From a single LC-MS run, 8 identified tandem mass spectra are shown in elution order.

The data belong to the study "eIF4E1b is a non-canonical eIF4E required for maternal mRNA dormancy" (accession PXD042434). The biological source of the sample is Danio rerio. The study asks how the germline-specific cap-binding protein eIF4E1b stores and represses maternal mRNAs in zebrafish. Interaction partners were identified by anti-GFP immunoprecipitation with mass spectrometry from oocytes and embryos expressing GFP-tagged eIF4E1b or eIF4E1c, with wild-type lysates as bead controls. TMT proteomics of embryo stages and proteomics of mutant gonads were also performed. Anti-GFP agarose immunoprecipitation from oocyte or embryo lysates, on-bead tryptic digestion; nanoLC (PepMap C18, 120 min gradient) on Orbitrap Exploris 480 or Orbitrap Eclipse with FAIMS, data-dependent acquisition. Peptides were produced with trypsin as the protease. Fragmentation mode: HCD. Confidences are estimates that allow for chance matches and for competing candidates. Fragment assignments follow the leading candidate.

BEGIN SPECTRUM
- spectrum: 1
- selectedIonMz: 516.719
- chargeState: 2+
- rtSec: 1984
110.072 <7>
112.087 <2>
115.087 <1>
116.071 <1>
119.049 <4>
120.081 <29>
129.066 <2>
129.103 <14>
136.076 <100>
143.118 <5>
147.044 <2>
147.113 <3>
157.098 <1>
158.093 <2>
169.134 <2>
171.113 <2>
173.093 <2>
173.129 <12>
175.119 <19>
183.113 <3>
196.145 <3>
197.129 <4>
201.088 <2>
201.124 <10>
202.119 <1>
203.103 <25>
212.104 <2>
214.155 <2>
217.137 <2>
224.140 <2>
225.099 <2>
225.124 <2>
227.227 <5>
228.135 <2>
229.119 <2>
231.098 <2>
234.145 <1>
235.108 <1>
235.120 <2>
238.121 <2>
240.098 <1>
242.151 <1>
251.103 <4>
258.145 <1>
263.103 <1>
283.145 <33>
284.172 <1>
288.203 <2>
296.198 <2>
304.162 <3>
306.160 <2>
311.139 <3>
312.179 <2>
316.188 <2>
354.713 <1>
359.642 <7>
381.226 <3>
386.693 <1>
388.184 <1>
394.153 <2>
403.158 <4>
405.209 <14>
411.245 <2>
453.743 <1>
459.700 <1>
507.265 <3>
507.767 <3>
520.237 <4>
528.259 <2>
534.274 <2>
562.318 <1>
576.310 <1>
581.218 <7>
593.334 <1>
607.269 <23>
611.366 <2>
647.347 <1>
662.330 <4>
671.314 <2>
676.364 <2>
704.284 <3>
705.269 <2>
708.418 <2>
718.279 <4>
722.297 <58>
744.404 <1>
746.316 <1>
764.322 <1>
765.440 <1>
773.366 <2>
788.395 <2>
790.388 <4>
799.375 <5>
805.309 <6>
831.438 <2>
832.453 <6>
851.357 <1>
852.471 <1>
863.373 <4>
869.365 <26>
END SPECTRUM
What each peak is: imm(R-NH3) at 112.09; imm(F) at 120.08; imm(Y) at 136.08; y1-NH3 at 158.09; y1 at 175.12; internal TE-CO at 203.10; internal TE at 231.10; internal FD-CO at 235.11; internal FD at 263.10; a2 at 283.15; y2 at 304.16; b2 at 311.14; y3-NH3 at 388.18; y3 at 405.21; y4 at 520.24; y5 at 607.27; y6-H2O at 704.28; y6-NH3 at 705.27; y6 at 722.30; y7-H2O at 851.36; y7 at 869.37
Peptide candidates:
* YFDSDTER, confident

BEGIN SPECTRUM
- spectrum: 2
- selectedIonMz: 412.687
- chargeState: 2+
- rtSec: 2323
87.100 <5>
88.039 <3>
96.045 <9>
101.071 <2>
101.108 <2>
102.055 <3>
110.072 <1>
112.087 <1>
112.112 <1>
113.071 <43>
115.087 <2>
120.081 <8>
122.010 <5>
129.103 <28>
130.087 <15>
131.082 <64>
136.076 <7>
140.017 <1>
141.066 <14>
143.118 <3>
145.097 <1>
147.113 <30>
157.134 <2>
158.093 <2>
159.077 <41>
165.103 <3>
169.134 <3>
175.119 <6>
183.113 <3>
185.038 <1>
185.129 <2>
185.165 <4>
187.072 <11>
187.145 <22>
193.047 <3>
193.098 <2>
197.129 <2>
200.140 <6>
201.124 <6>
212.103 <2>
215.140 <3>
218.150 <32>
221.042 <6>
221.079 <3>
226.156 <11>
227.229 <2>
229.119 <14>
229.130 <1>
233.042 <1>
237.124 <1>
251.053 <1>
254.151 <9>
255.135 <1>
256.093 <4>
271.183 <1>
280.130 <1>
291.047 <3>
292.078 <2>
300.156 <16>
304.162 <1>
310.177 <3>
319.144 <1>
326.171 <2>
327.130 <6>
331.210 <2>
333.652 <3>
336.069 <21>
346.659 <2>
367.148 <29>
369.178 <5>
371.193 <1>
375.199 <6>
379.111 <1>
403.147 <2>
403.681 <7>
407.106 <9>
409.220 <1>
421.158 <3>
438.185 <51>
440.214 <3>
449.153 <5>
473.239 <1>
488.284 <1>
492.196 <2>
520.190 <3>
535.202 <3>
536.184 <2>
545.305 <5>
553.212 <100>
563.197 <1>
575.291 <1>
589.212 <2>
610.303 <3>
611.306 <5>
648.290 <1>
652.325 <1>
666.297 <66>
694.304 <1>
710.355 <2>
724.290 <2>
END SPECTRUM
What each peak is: imm(D) at 88.04; imm(K) at 101.11; y1-H2O at 129.10; y1-NH3 at 130.09; a2 at 131.08; b2-H2O at 141.07; y1 at 147.11; b2 at 159.08; internal DA at 187.07; internal TL-CO at 187.15; internal AC[+45.9877]-CO at 193.05; internal TL-H2O at 197.13; y2-H2O at 200.14; y2-NH3 at 201.12; internal TL at 215.14; y2 at 218.15; internal AC[+45.9877] at 221.04; internal LD at 229.12; b3-H2O at 254.15; internal AC[+45.9877]A at 292.08; internal LDA at 300.16; y6++ at 333.65; internal DAC[+45.9877] at 336.07; y3 at 367.15; b4-H2O at 369.18; precursor-H2O++ at 403.68; internal DAC[+45.9877]A at 407.11; y4-NH3 at 421.16; y4 at 438.19; b5-H2O at 440.21; internal LDAC[+45.9877] at 449.15; y5-H2O at 535.20; y5-NH3 at 536.18; y5 at 553.21; b6-H2O at 589.21; y6-H2O at 648.29; y6 at 666.30
Peptide candidates:
* GTLDAC[+45.9877]AK, fairly confident

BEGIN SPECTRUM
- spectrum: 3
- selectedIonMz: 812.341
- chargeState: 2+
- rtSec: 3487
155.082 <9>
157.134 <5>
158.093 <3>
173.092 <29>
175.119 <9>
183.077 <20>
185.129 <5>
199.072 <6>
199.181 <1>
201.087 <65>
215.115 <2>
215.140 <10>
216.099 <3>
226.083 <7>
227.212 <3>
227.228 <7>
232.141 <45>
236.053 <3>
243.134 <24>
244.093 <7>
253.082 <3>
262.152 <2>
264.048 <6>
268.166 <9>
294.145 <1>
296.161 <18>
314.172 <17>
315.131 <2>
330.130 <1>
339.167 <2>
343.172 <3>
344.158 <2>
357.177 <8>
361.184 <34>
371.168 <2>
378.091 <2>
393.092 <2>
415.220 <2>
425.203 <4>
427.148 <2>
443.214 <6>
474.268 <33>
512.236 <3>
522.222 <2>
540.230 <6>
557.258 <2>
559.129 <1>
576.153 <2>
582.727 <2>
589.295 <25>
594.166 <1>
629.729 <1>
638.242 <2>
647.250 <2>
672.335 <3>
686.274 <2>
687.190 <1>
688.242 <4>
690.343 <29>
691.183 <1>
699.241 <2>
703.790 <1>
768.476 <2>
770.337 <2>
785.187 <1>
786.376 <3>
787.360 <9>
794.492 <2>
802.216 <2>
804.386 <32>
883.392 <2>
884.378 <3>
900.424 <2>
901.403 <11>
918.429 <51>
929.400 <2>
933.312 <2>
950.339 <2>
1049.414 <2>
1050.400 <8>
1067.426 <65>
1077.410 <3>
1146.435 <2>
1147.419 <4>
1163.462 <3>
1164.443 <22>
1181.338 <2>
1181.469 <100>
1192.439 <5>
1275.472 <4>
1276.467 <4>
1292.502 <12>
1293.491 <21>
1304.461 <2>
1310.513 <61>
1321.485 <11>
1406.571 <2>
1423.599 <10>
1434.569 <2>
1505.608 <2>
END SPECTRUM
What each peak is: internal AL-CO at 157.13; y1-NH3 at 158.09; a2 at 173.09; y1 at 175.12; b2-H2O at 183.08; internal AL at 185.13; b2 at 201.09; y2-NH3 at 215.12; internal LE-CO at 215.14; internal NT at 216.10; internal EN-H2O at 226.08; y2 at 232.14; internal NC[+45.9877]-CO at 236.05; internal LE at 243.13; internal EN at 244.09; internal NC[+45.9877] at 264.05; b3-H2O at 296.16; b3 at 314.17; internal LEN-H2O at 339.17; y3-H2O at 343.17; y3-NH3 at 344.16; internal LEN at 357.18; y3 at 361.18; internal NC[+45.9877]N at 378.09; internal ENC[+45.9877] at 393.09; a4 at 415.22; b4-H2O at 425.20; b4 at 443.21; y4 at 474.27; b5-NH3 at 540.23; b5 at 557.26; y10-NH3++ at 582.73; y5 at 589.30; y11-NH3++ at 647.25; y6-H2O at 672.34; b6-H2O at 688.24; y6 at 690.34; y12-NH3++ at 703.79; y7-H2O at 786.38; y7-NH3 at 787.36; y7 at 804.39; y8-H2O at 900.42; y8-NH3 at 901.40; y8 at 918.43; y9-H2O at 1049.41; y9-NH3 at 1050.40; y9 at 1067.43; y10-H2O at 1163.46; y10-NH3 at 1164.44; y10 at 1181.47; y11-H2O at 1292.50; y11-NH3 at 1293.49; y11 at 1310.51; y12-NH3 at 1406.57; y12 at 1423.60
Peptide candidates:
* EALENC[+45.9877]NNTDIEGR, fairly confident

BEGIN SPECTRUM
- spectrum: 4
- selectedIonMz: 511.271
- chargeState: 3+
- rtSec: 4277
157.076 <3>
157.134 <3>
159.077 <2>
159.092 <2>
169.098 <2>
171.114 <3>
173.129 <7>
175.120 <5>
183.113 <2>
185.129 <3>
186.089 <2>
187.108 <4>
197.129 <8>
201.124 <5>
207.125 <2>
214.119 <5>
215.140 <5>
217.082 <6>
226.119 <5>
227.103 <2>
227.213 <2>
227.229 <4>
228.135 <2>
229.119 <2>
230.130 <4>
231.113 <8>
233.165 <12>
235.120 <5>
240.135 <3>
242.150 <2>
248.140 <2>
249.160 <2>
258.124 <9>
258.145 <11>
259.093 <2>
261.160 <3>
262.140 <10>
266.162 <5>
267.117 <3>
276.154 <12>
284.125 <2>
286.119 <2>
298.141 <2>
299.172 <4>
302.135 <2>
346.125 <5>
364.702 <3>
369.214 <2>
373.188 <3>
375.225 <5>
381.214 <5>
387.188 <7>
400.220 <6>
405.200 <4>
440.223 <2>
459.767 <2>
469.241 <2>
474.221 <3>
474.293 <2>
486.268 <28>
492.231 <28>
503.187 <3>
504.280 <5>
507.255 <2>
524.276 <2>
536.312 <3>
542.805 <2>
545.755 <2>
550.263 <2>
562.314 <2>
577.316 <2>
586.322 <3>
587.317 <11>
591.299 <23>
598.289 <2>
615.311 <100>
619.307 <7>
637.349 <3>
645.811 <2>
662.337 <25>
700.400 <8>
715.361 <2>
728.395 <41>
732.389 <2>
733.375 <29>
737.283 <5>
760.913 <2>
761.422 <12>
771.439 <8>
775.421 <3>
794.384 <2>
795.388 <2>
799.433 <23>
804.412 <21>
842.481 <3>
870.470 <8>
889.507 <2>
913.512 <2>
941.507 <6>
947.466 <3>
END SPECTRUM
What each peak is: internal IA-CO at 157.13; internal VS-H2O at 169.10; internal AV at 171.11; internal IA at 185.13; internal VS at 187.11; internal LT-H2O at 197.13; internal AAA at 214.12; internal LT at 215.14; internal TD at 217.08; internal AAV at 242.15; y2-H2O at 258.15; internal EE at 259.09; y2 at 276.15; internal TDE at 346.13; b6++ at 364.70; y3-H2O at 387.19; b7++ at 400.22; y3 at 405.20; b4-NH3 at 469.24; y4-H2O at 474.22; b4 at 486.27; y4 at 492.23; a5 at 587.32; y5 at 591.30; b5-NH3 at 598.29; b5 at 615.31; y6 at 662.34; a6 at 700.40; y7-H2O at 715.36; b6 at 728.40; y7 at 733.38; a7 at 771.44; b7 at 799.43; y8 at 804.41; b8 at 870.47; a9 at 913.51; b9 at 941.51
Peptide candidates:
* RLTDEIAAAVSEEK, confident

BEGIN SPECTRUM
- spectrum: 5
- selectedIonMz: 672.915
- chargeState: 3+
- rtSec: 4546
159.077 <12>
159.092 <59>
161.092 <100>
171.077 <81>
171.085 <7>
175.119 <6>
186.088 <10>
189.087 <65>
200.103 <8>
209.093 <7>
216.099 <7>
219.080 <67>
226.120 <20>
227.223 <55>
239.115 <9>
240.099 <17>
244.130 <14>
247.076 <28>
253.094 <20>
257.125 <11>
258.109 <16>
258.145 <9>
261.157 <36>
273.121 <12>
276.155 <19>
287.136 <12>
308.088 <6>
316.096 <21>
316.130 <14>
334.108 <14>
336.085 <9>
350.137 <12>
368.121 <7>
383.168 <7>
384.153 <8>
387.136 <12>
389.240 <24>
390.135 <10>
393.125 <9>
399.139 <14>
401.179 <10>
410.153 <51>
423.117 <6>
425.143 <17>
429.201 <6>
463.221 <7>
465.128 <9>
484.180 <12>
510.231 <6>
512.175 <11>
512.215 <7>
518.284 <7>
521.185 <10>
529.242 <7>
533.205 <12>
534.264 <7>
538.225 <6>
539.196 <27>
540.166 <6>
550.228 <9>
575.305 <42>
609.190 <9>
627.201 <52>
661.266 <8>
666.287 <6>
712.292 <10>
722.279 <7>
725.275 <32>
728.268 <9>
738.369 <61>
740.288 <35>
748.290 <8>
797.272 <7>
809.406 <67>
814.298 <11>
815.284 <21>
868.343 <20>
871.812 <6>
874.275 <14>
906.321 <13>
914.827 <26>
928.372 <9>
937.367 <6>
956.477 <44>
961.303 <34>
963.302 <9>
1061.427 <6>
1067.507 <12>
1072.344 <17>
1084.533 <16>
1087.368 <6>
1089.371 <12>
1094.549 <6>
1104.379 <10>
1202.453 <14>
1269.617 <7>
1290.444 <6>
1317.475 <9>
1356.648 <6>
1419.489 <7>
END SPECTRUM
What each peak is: imm(W) at 159.09; a2 at 161.09; b2-H2O at 171.08; b2 at 189.09; y2-NH3 at 244.13; b3-H2O at 258.11; y2 at 261.16; internal DHD at 368.12; y3-NH3 at 393.13; b8-H2O++ at 399.14; y3 at 410.15; internal SC[+45.9877]W at 423.12; internal DGDH at 425.14; internal C[+45.9877]WE at 465.13; y4-H2O at 521.19; y4 at 539.20; y5 at 725.28; b8-H2O at 797.27; b8 at 815.28; y6 at 874.28; y15-NH3++ at 906.32; y15++ at 914.83; b9 at 928.37; y7 at 961.30; y8-NH3 at 1072.34; y8 at 1089.37; y9 at 1202.45; y10 at 1317.48
Peptide candidates:
* STSDGDHDIQSC[+45.9877]WEC[+45.9877]NK, fairly confident
Probable second peptide in the scan: DMSAQQSGQQFAYGELEK, charge 3, m/z 672.97; its peaks: b2 at 247.08; y2 at 276.16; b3 at 334.11; y3 at 389.24; y4 at 518.28; b5 at 533.21; y5 at 575.31; b6 at 661.27; y6 at 738.37; b7 at 748.29; y7 at 809.41; y8 at 956.48; y9 at 1084.53; y11 at 1269.62; y12 at 1356.65

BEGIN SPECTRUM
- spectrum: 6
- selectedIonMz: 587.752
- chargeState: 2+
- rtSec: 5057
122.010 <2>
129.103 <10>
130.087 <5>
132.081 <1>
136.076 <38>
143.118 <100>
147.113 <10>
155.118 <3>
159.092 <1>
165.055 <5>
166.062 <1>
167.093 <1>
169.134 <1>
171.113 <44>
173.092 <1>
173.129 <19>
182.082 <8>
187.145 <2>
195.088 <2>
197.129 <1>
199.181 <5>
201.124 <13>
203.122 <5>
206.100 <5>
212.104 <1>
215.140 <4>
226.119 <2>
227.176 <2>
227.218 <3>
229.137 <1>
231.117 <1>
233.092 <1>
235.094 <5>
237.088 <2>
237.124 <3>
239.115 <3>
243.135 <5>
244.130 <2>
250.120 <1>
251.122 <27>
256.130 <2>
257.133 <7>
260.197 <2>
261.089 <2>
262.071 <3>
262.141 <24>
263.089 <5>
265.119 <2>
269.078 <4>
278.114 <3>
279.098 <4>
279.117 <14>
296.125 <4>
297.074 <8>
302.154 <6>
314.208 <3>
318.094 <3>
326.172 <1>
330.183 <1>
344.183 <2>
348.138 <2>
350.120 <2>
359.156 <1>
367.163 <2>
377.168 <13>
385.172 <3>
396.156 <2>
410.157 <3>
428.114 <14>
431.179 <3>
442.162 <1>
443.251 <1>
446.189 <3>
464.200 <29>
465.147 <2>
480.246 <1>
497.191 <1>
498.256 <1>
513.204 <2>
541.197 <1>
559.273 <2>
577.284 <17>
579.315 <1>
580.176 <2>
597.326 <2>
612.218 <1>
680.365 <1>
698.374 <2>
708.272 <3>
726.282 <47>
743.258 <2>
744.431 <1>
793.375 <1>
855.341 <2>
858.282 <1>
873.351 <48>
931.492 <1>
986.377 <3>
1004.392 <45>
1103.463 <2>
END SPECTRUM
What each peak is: y1-H2O at 129.10; y1-NH3 at 130.09; a2 at 143.12; y1 at 147.11; b2 at 171.11; internal LS-CO at 173.13; internal LS at 201.12; internal VM-CO at 203.12; internal VM at 231.12; internal C[+45.9877]L-CO at 235.09; y2-H2O at 244.13; internal MF-CO at 251.12; y2 at 262.14; internal C[+45.9877]L at 263.09; internal FC[+45.9877]-CO at 269.08; internal MF at 279.12; internal FC[+45.9877] at 297.07; b3 at 302.15; internal SDD at 318.09; internal C[+45.9877]LS at 350.12; y3-H2O at 359.16; y3 at 377.17; internal FC[+45.9877]L at 410.16; internal MFC[+45.9877] at 428.11; internal LSDD at 431.18; y4-H2O at 446.19; y4 at 464.20; internal C[+45.9877]LSD at 465.15; internal FC[+45.9877]LS at 497.19; internal MFC[+45.9877]L at 541.20; y5-H2O at 559.27; y5 at 577.28; y6-H2O at 708.27; y6 at 726.28; y7-H2O at 855.34; y7 at 873.35; y8-H2O at 986.38; y8 at 1004.39; y9 at 1103.46
Peptide candidates:
* AVMFC[+45.9877]LSDDK, fairly confident

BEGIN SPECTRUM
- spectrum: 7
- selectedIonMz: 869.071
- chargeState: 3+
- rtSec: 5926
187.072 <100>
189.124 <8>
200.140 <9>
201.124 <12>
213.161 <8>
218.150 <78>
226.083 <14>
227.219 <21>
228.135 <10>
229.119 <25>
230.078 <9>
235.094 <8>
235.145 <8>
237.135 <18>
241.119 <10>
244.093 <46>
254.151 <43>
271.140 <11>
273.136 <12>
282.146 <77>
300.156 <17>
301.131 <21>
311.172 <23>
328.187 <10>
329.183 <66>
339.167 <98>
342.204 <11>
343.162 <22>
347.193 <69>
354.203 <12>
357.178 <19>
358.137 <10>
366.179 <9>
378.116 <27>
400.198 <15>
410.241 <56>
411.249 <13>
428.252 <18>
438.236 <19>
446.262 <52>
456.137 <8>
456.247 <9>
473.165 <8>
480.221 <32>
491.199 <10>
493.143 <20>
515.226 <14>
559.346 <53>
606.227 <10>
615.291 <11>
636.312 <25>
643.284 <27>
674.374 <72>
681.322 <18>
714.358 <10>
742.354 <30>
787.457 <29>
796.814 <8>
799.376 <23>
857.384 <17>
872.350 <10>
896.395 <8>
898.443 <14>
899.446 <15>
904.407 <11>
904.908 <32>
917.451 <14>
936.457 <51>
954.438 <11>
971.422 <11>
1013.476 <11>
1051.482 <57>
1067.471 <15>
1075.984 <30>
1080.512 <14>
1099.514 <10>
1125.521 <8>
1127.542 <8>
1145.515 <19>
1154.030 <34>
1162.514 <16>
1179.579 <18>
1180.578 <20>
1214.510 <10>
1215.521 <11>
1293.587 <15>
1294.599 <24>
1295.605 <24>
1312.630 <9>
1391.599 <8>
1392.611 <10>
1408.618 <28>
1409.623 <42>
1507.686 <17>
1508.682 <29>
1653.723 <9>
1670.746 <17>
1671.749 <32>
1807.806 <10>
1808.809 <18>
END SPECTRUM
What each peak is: b2 at 187.07; y2-H2O at 200.14; y2-NH3 at 201.12; internal LV at 213.16; y2 at 218.15; internal NE-H2O at 226.08; internal GLG at 228.14; internal EV at 229.12; internal DN at 230.08; internal VH at 237.14; internal NE at 244.09; internal GVN at 271.14; internal HY-CO at 273.14; b3-H2O at 282.15; b3 at 300.16; internal HY at 301.13; internal DLV at 328.19; y3-H2O at 329.18; b4-H2O at 339.17; internal IDL at 342.20; internal VNE at 343.16; y3 at 347.19; b4 at 357.18; internal DNQ at 358.14; internal EVH at 366.18; internal DC[+45.9877]I at 378.12; internal VHY at 400.20; y4-H2O at 428.25; b5-H2O at 438.24; y4 at 446.26; b5 at 456.25; internal DNQD at 473.17; internal NEVH at 480.22; internal C[+45.9877]IDL at 491.20; internal DC[+45.9877]ID at 493.14; internal HYVD at 515.23; y5 at 559.35; y6 at 674.37; b7-H2O at 681.32; y7 at 787.46; y15++ at 904.41; b9-H2O at 917.45; y8 at 936.46; y9 at 1051.48; b10-H2O at 1080.51; y10-NH3 at 1162.51; b11-H2O at 1179.58; b11-NH3 at 1180.58; y11 at 1293.59; b12-H2O at 1294.60; b12-NH3 at 1295.61; b12 at 1312.63; y12 at 1408.62; y12 M+1 at 1409.62; y13 at 1507.69; y13 M+1 at 1508.68; y14-NH3 at 1653.72; y14 at 1670.75; y14 M+1 at 1671.75; y15 at 1807.81; y15 M+1 at 1808.81
Peptide candidates:
* EGLGVNEVHYVDNQDC[+45.9877]IDLVEAK, fairly confident

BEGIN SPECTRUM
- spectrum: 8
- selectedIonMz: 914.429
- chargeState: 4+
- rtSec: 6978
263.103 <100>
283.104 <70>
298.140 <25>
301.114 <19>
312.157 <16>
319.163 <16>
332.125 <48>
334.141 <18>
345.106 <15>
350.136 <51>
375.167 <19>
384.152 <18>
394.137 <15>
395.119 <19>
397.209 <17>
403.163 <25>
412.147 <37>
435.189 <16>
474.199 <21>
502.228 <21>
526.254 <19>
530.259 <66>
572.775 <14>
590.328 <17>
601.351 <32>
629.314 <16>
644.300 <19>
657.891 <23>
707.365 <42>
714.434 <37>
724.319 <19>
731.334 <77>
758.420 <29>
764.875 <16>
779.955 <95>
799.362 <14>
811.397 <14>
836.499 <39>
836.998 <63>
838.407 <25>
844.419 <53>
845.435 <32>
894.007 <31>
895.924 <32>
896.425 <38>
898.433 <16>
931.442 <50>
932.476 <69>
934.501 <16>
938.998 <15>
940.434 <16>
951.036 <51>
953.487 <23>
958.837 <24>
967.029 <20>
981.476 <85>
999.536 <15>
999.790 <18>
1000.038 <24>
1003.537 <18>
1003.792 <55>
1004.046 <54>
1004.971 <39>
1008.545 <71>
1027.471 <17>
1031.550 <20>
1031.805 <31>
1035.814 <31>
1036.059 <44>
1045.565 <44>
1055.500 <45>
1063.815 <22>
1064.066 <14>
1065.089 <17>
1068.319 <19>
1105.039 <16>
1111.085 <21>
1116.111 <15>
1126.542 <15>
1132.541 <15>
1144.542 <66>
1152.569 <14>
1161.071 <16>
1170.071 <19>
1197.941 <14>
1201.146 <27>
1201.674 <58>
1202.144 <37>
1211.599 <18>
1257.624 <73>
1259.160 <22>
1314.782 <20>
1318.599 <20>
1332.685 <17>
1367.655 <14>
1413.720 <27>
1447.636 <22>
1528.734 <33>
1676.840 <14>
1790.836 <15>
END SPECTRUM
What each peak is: b2 at 263.10; internal PEA at 298.14; y3 at 319.16; b3-H2O at 332.13; internal FAD at 334.14; b3 at 350.14; internal PNGD at 384.15; internal PEAV at 397.21; b4-H2O at 403.16; internal TFAD at 435.19; internal PEAVE at 526.25; y5 at 530.26; y10++ at 572.78; y11++ at 629.31; y6 at 644.30; y13++ at 707.37; y7 at 731.33; y14++ at 764.88; y15++ at 838.41; y8 at 844.42; y16++ at 895.92; y16++ M+1 at 896.43; y17++ at 931.44; y9 at 981.48; y18++ at 1004.97; y19++ at 1055.50; y20++ at 1105.04; y10 at 1144.54; y11 at 1257.62; y25++ at 1367.66; y13 at 1413.72; y14 at 1528.73; y16 at 1790.84
Peptide candidates:
* FDSASNGNKPEAVEVTFADFDGVLYHISNPNGDK, confident